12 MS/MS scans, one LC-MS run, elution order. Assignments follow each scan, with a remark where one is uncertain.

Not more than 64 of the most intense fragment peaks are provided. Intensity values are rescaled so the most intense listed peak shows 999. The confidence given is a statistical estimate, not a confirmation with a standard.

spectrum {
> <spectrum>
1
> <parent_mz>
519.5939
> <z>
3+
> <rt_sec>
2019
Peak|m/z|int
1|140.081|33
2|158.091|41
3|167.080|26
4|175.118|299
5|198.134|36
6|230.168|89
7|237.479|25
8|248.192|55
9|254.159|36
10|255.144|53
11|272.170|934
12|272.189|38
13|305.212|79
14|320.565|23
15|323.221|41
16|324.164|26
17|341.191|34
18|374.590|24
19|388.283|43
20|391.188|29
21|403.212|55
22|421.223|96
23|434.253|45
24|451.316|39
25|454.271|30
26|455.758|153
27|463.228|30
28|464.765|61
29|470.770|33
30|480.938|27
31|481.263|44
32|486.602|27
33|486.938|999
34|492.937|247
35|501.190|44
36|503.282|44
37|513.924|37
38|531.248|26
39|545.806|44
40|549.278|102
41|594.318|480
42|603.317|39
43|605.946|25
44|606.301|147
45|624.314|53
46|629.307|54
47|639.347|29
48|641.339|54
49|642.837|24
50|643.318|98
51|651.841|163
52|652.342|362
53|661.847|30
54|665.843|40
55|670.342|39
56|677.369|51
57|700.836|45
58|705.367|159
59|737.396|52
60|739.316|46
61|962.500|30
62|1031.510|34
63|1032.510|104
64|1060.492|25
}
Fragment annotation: 158.091 [y_1-NH3], 175.118 [y_1], 254.159 [y_2-H2O], 255.144 [y_2-NH3], 272.170 [y_2], 305.212 [cleaved tag], 341.191 [y_3-H3PO4], 434.253 [b_1], 455.758 [y_9-H3PO4(2+)], 486.938 [precursor-H3PO4(3+)], 549.278 [b_2], 594.318 [b_9-H3PO4(2+)], 606.301 [b_3], 641.339 [y_6-H3PO4], 642.837 [b_10-H3PO4(2+)], 677.369 [a_4], 705.367 [b_4], 739.316 [y_6], 962.500 [b_7]
Best match: (tmtpro)-EDGVLGSRS(ph)PR
Confidence in the match: 99%
Modified residues: a TMTpro tag on the N-terminus and phosphorylation on S9; Precursor neutral mass: 1555.760 Da

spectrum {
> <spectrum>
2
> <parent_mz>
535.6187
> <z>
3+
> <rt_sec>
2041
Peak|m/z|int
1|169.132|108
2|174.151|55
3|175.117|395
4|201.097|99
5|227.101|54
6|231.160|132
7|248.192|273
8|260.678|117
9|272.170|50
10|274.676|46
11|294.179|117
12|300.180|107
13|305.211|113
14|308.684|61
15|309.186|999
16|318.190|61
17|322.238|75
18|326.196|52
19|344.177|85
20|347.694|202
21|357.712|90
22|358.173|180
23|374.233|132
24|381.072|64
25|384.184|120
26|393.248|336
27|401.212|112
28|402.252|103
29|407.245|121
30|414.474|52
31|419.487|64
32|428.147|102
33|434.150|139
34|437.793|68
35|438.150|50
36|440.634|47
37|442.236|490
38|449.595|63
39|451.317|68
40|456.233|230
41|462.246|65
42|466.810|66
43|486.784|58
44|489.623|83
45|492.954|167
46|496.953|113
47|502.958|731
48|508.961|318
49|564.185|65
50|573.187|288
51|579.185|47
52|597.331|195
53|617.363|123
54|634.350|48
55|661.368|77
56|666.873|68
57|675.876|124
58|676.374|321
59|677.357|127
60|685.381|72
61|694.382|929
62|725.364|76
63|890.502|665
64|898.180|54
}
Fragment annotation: 175.117 [y_1], 227.101 [PE internal], 231.160 [b_1(2+)], 274.676 [b_2(2+)], 294.179 [PVP internal], 305.211 [cleaved tag], 309.186 [b_3-H3PO4(2+)], 347.694 [y_6(2+)], 357.712 [b_4-H3PO4(2+)], 358.173 [b_3(2+)], 384.184 [y_3-NH3], 393.248 [VPPV internal], 401.212 [y_3], 407.245 [b_5-H3PO4(2+)], 456.233 [b_5(2+)], 502.958 [precursor-H3PO4(3+)], 597.331 [y_5], 617.363 [b_3-H3PO4], 666.873 [b_10-H3PO4(2+)], 676.374 [y_6-H2O], 677.357 [y_6-NH3], 694.382 [y_6], 890.502 [y_8]
Best match: (tmtpro)-RSS(ph)PVPPVPER
Confidence in the match: 95%
Modified residues: a TMTpro tag on the N-terminus and phosphorylation on S3; Precursor neutral mass: 1603.834 Da

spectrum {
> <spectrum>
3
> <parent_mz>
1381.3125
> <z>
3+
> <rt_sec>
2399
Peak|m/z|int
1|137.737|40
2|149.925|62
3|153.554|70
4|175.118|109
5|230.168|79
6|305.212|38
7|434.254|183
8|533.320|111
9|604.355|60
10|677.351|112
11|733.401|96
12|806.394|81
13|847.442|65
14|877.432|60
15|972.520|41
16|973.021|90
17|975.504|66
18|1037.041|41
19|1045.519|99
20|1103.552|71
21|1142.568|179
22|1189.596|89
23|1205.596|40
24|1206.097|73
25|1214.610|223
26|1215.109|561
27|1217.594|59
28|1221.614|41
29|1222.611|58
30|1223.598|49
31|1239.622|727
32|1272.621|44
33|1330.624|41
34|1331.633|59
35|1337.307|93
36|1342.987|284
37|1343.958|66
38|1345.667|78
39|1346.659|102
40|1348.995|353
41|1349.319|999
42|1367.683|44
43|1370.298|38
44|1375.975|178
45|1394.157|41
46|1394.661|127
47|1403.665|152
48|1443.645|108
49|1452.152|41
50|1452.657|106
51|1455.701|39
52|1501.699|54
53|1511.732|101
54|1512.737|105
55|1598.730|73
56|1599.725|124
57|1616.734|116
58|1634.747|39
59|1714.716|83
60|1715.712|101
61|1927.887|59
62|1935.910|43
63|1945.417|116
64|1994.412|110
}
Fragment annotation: 175.118 [y_1], 305.212 [cleaved tag], 434.254 [b_1], 533.320 [b_2], 604.355 [b_3], 677.351 [y_6], 733.401 [b_4], 806.394 [y_7], 847.442 [b_5], 877.432 [y_8], 972.520 [y_16(2+)], 973.021 [y_16(2+) M+1], 975.504 [b_6], 1037.041 [y_17(2+)], 1045.519 [y_10], 1103.552 [b_7], 1142.568 [y_11], 1205.596 [y_20-H2O(2+)], 1206.097 [y_20-NH3(2+)], 1214.610 [y_20(2+)], 1215.109 [y_20(2+) M+1], 1217.594 [b_8], 1221.614 [y_12-H2O], 1222.611 [y_12-H2O M+1], 1239.622 [y_12], 1345.667 [b_9], 1367.683 [y_13], 1443.645 [b_20-NH3(2+)], 1452.152 [b_20(2+)], 1452.657 [b_20(2+) M+1], 1501.699 [b_11-H3PO4], 1511.732 [y_15], 1512.737 [y_15 M+1], 1616.734 [b_12-H3PO4], 1714.716 [b_12], 1715.712 [b_12 M+1]
Best match: (tmtpro)-EVAENQQNQSS(ph)DPEEEK(tmtpro)GSQPPPAAESQSSLR
Confidence in the match: 55%
Other possibilities: (tmtpro)-EVAENQQNQS(ph)SDPEEEK(tmtpro)GSQPPPAAESQSSLR [40%]
Precursor neutral mass: 4140.916 Da

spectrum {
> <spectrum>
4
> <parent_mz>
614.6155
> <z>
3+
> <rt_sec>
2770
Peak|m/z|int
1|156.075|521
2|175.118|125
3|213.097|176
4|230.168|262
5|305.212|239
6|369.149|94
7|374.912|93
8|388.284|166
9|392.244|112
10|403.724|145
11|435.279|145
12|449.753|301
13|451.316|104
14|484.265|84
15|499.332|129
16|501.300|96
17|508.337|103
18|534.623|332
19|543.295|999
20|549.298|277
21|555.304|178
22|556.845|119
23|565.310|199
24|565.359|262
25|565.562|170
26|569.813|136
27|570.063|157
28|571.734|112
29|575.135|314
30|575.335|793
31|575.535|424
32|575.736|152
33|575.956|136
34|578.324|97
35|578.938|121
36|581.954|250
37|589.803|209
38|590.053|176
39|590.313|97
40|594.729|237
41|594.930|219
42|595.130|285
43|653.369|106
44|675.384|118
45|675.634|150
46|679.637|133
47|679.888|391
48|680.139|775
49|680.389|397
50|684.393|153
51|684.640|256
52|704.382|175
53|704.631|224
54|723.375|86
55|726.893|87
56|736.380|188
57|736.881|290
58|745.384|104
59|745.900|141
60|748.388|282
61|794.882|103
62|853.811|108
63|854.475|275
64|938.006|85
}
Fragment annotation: 156.075 [y_1], 213.097 [y_2], 305.212 [cleaved tag], 369.149 [y_4-H3PO4], 392.244 [b_1], 449.753 [y_6-H3PO4(2+)], 578.324 [b_2], 581.954 [precursor-H3PO4(3+)], 723.375 [b_7-NH3(2+)], 748.388 [b_4-H3PO4]
Best match: (tmtpro)-SWTS(ph)PK(tmtpro)SS(ph)GH
Confidence in the match: 50%
Other possibilities: (tmtpro)-SWTS(ph)PK(tmtpro)S(ph)SGH [30%]; (tmtpro)-SWT(ph)SPK(tmtpro)SS(ph)GH [5%]
Precursor neutral mass: 1840.825 Da

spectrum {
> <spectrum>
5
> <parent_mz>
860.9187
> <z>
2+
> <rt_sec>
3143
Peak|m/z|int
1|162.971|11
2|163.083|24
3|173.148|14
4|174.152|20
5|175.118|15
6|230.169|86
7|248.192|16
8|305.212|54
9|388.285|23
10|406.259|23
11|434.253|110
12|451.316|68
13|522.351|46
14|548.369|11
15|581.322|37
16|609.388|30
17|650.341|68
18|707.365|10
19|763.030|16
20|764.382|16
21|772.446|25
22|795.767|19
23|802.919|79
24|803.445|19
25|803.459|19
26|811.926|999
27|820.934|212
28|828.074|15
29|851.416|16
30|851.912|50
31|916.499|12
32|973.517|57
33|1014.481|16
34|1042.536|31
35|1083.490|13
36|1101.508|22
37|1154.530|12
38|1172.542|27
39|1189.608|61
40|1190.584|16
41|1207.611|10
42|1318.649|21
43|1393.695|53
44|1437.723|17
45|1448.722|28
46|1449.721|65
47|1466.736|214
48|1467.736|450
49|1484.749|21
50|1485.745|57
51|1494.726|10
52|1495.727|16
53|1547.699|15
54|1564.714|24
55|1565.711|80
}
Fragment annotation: 305.212 [cleaved tag], 406.259 [a_1], 434.253 [b_1], 451.316 [y_1], 522.351 [y_2], 581.322 [b_2], 609.388 [y_3], 650.341 [b_3-H3PO4], 707.365 [b_4-H3PO4], 764.382 [b_5-H3PO4], 772.446 [y_4], 811.926 [precursor-H3PO4(2+)], 851.416 [b_6-H3PO4], 851.912 [precursor-H2O(2+)], 916.499 [y_6], 973.517 [y_7], 1014.481 [b_7-H3PO4], 1042.536 [y_8-H3PO4], 1101.508 [b_8-H3PO4], 1172.542 [b_9-H3PO4], 1189.608 [y_9-H3PO4]
Best match: (tmtpro)-EFS(ph)GGSYSAK(tmtpro)
Confidence in the match: 99%
Modified residues: a TMTpro tag on the N-terminus, phosphorylation on S3 and a TMTpro tag on K10; Precursor neutral mass: 1719.823 Da

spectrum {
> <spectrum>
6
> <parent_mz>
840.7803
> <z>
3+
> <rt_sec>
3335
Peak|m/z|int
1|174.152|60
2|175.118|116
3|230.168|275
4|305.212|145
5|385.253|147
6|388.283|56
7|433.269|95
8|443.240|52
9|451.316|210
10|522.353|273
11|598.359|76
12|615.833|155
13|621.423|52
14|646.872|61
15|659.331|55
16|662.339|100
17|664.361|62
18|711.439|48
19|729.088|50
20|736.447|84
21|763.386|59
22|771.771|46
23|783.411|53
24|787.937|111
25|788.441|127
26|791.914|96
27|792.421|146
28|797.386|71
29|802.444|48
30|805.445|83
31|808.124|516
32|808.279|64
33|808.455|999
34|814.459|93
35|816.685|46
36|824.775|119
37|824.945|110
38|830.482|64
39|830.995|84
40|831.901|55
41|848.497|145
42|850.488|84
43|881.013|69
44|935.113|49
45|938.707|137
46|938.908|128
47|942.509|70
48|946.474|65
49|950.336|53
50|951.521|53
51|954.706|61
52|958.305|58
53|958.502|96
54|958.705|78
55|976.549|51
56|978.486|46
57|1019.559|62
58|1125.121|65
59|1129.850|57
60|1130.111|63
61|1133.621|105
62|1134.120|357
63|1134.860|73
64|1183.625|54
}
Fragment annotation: 175.118 [y_1], 305.212 [cleaved tag], 385.253 [y_3], 433.269 [b_1], 646.872 [b_6(2+)], 662.339 [b_3], 763.386 [b_4], 787.937 [b_9(2+)], 788.441 [b_9(2+) M+1], 808.124 [precursor-H3PO4(3+)], 808.455 [precursor-H3PO4(3+) M+1], 848.497 [y_8-H3PO4], 881.013 [y_14-H3PO4(2+)], 946.474 [y_8], 976.549 [y_9-H3PO4], 1019.559 [b_14-H3PO4(2+)]
Best match: (tmtpro)-QNDTPK(tmtpro)GPQPPTVS(ph)PIR
Confidence in the match: 90%
Other possibilities: (tmtpro)-QNDTPK(tmtpro)GPQPPT(ph)VSPIR [10%]
Modified residues: a TMTpro tag on the N-terminus, a TMTpro tag on K6 and phosphorylation on S14; Precursor neutral mass: 2519.319 Da

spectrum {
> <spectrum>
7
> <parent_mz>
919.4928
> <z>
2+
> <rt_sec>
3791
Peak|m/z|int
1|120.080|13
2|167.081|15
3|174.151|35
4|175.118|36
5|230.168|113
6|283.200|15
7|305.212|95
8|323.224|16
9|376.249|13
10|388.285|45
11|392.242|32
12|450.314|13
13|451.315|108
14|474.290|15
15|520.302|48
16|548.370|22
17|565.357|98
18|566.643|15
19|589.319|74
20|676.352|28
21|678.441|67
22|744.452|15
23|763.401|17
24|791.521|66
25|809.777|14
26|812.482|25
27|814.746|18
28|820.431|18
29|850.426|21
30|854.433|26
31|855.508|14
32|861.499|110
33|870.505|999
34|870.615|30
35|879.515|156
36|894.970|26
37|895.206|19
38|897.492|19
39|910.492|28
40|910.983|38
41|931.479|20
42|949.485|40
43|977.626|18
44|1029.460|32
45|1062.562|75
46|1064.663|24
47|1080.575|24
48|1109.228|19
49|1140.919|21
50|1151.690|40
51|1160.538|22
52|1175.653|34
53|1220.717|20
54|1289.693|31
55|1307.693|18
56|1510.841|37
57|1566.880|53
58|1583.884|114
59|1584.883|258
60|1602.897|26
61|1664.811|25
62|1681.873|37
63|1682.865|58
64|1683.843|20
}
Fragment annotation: 305.212 [cleaved tag], 392.242 [b_1], 451.315 [y_1], 520.302 [b_2], 565.357 [y_2], 589.319 [b_3-H3PO4], 676.352 [b_4-H3PO4], 678.441 [y_3], 791.521 [y_4], 850.426 [b_6-H3PO4], 870.505 [precursor-H3PO4(2+)], 910.492 [precursor-H2O(2+)], 910.983 [precursor-NH3(2+)], 949.485 [b_7-H3PO4], 977.626 [y_6], 1029.460 [b_7-H2O], 1062.562 [b_8-H3PO4], 1064.663 [y_7], 1151.690 [y_8], 1160.538 [b_8], 1175.653 [b_9-H3PO4], 1220.717 [y_9-H3PO4], 1289.693 [b_10-H3PO4]
Best match: (tmtpro)-SQS(ph)SSSVLINK(tmtpro)
Confidence in the match: 98%
Modified residues: a TMTpro tag on the N-terminus, phosphorylation on S3 and a TMTpro tag on K11; Precursor neutral mass: 1836.971 Da

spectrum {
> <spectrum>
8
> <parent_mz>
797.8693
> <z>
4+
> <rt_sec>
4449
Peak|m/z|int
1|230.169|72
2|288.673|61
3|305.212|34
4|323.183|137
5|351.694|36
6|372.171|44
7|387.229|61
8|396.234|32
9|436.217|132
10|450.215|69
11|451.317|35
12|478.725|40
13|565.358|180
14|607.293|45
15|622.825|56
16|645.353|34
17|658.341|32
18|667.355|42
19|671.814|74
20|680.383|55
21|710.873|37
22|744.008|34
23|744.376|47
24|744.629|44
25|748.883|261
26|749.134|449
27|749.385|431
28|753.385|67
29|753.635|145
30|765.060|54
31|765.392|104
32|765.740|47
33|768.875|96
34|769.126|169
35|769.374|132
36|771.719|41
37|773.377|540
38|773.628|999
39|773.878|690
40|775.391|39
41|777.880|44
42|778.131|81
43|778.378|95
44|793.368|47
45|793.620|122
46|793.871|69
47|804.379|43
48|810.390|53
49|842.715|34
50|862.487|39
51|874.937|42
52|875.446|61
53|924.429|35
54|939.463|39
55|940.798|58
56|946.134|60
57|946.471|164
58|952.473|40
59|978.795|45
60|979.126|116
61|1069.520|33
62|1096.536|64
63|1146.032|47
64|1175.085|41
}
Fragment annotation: 288.673 [b_2(2+)], 305.212 [cleaved tag], 323.183 [b_3-H3PO4(2+)], 351.694 [b_4-H3PO4(2+)], 372.171 [b_3(2+)], 450.215 [b_5(2+)], 451.317 [y_1], 478.725 [b_6(2+)], 565.358 [y_3], 607.293 [b_9(2+)], 622.825 [b_10-H3PO4(2+)], 645.353 [b_3-H3PO4], 658.341 [b_11-H3PO4(2+)], 667.355 [y_9-H3PO4(2+)], 671.814 [b_10(2+)], 680.383 [y_4], 710.873 [y_10-H3PO4(2+)], 773.377 [precursor-H3PO4(4+)], 773.628 [precursor-H3PO4(4+) M+1], 773.878 [precursor-H3PO4(4+) M+2], 775.391 [y_11-H3PO4(2+)], 793.368 [precursor-H2O(4+)], 793.620 [precursor-NH3(4+)], 793.871 [precursor-NH3(4+) M+1], 862.487 [y_6-H3PO4], 874.937 [y_13-H3PO4(2+)], 875.446 [y_13-H3PO4(2+) M+1], 939.463 [y_14-H3PO4(2+)], 1096.536 [y_18-H3PO4(2+)]
Best match: (tmtpro)-RDS(ph)GVGSGLEAQESWERLS(ph)DGGK(tmtpro)
Confidence in the match: 85%
Other possibilities: (tmtpro)-RDS(ph)GVGSGLEAQES(ph)WERLSDGGK(tmtpro) [15%]
Modified residues: a TMTpro tag on the N-terminus, phosphorylation on S3, phosphorylation on S19 and a TMTpro tag on K23; Precursor neutral mass: 3187.448 Da

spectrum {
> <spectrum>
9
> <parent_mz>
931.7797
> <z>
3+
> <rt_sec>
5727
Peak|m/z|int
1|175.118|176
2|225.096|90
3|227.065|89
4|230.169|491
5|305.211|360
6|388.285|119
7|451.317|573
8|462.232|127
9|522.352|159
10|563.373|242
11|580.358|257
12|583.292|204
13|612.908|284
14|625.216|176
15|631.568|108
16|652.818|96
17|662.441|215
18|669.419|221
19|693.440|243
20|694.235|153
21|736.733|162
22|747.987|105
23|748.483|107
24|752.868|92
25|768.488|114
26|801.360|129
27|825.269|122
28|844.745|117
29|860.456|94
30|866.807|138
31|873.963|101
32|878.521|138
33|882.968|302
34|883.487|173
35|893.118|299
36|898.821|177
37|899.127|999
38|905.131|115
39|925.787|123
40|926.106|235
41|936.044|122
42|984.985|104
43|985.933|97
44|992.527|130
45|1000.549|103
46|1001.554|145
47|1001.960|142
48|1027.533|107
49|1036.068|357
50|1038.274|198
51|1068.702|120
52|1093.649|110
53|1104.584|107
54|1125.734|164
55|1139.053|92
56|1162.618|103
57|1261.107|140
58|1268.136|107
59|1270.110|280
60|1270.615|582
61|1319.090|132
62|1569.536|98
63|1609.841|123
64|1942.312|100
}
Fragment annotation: 227.065 [b_2-H2O], 305.211 [cleaved tag], 451.317 [y_1], 563.373 [y_4(2+)], 580.358 [y_2], 612.908 [y_5(2+)], 625.216 [b_5], 662.441 [y_6(2+)], 693.440 [y_3], 694.235 [b_6-H3PO4], 748.483 [y_8(2+)], 825.269 [b_7-H3PO4], 878.521 [y_10(2+)], 926.106 [precursor-NH3(3+)], 936.044 [y_11(2+)], 1001.554 [y_12(2+)], 1001.960 [b_15-H3PO4(2+)], 1036.068 [y_13-H3PO4(2+)], 1038.274 [b_8], 1104.584 [y_14-H3PO4(2+)], 1125.734 [y_4]
Best match: (ac)-SDQDHS(ph)MDEMTAVVK(tmtpro)IEK(tmtpro)
Confidence in the match: 99%
Modified residues: acetylation on the N-terminus, phosphorylation on S6, a TMTpro tag on K15 and a TMTpro tag on K18; Precursor neutral mass: 2792.317 Da

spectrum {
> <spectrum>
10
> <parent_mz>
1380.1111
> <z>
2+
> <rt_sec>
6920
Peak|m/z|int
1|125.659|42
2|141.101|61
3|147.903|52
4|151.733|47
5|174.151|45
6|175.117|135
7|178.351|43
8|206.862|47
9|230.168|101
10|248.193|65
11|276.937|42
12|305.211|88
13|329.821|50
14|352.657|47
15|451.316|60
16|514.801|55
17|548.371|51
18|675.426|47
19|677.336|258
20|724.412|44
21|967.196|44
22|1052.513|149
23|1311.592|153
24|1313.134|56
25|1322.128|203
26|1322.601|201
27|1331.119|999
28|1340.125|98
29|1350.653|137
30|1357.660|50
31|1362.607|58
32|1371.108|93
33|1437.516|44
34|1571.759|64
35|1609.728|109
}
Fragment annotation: 175.117 [y_1], 305.211 [cleaved tag], 677.336 [b_4], 1052.513 [b_7], 1311.592 [b_10], 1331.119 [precursor-H3PO4(2+)], 1350.653 [y_13-H3PO4], 1371.108 [precursor-H2O(2+)], 1609.728 [y_16-H3PO4]
Best match: (tmtpro)-GEADLFDSGDIFSTGTGSQS(ph)VER
Confidence in the match: 20%
Other possibilities: (tmtpro)-GEADLFDSGDIFSTGTGS(ph)QSVER [15%]; (tmtpro)-GEADLFDSGDIFS(ph)TGTGSQSVER [10%]; (tmtpro)-GEADLFDSGDIFST(ph)GTGSQSVER [5%]
Precursor neutral mass: 2758.208 Da

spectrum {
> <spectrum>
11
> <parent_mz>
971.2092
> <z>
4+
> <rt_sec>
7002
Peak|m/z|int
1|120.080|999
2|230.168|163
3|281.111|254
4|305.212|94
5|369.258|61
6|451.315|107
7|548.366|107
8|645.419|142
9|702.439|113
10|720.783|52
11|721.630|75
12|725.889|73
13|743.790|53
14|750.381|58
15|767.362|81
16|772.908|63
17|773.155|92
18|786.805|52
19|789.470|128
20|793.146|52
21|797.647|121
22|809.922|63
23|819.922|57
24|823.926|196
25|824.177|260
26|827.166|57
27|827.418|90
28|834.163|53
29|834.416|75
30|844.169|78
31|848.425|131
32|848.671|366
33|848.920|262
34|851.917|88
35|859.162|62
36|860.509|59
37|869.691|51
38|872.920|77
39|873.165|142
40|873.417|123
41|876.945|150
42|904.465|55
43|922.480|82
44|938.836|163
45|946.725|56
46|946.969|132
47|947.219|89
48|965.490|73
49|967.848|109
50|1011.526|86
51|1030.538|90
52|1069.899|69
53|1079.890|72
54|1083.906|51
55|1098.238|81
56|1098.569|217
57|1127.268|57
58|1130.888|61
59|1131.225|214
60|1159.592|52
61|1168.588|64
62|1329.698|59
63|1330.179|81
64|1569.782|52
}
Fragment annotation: 305.212 [cleaved tag], 451.315 [y_1], 548.366 [y_2], 645.419 [y_3], 702.439 [y_4], 789.470 [y_5]
Best match: (tmtpro)-AIRLT(ph)PVDGGGC(cam)STSC(cam)SSSGGGGTWGRSSGPPK(tmtpro)
Confidence in the match: 15%
Other possibilities: (tmtpro)-AIRLTPVDGGGC(cam)STSC(cam)SSSGGGGTWGRS(ph)SGPPK(tmtpro) [10%]; (tmtpro)-AIRLTPVDGGGC(cam)S(ph)TSC(cam)SSSGGGGTWGRSSGPPK(tmtpro) [5%]; (tmtpro)-AIRLTPVDGGGC(cam)STS(ph)C(cam)SSSGGGGTWGRSSGPPK(tmtpro) [5%]
Precursor neutral mass: 3880.808 Da

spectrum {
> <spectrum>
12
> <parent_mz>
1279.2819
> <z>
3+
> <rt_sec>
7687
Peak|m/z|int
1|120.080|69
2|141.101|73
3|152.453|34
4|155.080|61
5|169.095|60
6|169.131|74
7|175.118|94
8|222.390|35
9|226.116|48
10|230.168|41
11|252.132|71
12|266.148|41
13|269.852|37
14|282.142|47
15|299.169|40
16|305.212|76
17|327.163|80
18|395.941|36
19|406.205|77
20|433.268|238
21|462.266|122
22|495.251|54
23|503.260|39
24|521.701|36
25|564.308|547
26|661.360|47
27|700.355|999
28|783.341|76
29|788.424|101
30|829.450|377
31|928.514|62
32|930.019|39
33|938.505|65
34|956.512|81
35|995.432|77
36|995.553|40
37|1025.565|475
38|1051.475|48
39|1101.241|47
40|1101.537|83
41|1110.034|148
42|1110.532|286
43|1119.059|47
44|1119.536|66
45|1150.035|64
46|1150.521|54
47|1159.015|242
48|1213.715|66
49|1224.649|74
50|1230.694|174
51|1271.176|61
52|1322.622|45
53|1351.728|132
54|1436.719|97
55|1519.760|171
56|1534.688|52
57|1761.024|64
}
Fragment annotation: 141.101 [PA-CO internal], 155.080 [PG internal], 169.095 [PA internal], 175.118 [y_1], 226.116 [PAG internal], 252.132 [PPG internal], 266.148 [PPA internal], 305.212 [cleaved tag], 327.163 [PAGT internal], 433.268 [b_2], 462.266 [PPAPV internal], 495.251 [PAGTPA internal], 564.308 [b_3], 661.360 [b_4], 700.355 [y_6], 829.450 [b_6], 1025.565 [b_8], 1051.475 [y_9], 1110.034 [y_22-H3PO4(2+)], 1110.532 [y_22-H3PO4(2+) M+1], 1150.521 [y_22-NH3(2+)], 1159.015 [y_22(2+)], 1224.649 [y_12-H3PO4], 1322.622 [y_12], 1351.728 [b_12], 1436.719 [y_14-H3PO4], 1534.688 [y_14]
Best match: (tmtpro)-GAMPPAPVPAGTPAPPGPATMMPDGTLGLT(ph)PPTTER
Confidence in the match: 85%
Modified residues: a TMTpro tag on the N-terminus and phosphorylation on T30; Precursor neutral mass: 3834.824 Da

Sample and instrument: The study covers Homo sapiens and Bos taurus. Experimental condition: strain: Expi293; material: cell line tryptic peptides; treatment: pooled quench conditions; extract: phosphopeptide enriched (Zr IMAC); pooled channels: Tris, hydroxylamine, methylamine quench. Proteolysis was carried out with trypsin. These are HCD spectra acquired on Orbitrap Ascend.